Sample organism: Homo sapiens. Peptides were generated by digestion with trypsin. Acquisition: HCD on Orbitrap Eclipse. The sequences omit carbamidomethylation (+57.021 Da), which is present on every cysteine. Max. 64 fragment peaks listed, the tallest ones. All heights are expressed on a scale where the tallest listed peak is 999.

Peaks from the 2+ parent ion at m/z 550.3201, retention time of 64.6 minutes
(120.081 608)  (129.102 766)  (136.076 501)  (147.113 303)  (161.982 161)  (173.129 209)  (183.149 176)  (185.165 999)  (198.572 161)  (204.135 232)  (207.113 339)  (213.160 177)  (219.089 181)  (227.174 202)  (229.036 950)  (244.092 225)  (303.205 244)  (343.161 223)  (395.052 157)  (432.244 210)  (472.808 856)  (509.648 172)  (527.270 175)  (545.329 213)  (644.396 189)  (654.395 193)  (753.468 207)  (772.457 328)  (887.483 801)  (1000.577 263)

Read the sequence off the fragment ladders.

The precursor at m/z 550.3201 with charge 2+ has a neutral mass of 1098.626 Da.

Stepping through the y ions from the C-terminus, beginning from water plus a proton (19.018):
y1 147.113: +128.095 = K
y2 204.135: +57.022 = G
y3 303.205: +99.070 = V
y4 432.244: +129.039 = E
y5 545.329: +113.085 = L/I
y6 644.396: +99.067 = V
y7 772.457: +128.061 = Q
y8 887.483: +115.026 = D
y9 1000.577: +113.094 = L/I
Gap between the last y ion and the whole peptide (MH+): 99.06 = V

The matching peptide is VLDQVLEVGK; 1098.628 Da is its calculated mass. The steps do not tell L from I, so the letters chosen there are not shown by the ladders.

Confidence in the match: very high, 99%
Fragment annotation: 147.113 [y1 +K]; 204.135 [y2 +G]; 303.205 [y3 +V]; 432.244 [y4 +E]; 545.329 [y5 +L]; 644.396 [y6 +V]; 772.457 [y7 +Q]; 887.483 [y8 +D]; 1000.577 [y9 +L]; 213.160 [b2 +VL]; 129.102 [y1-H2O]; 185.165 [a2]; 343.161 [int(DQV)]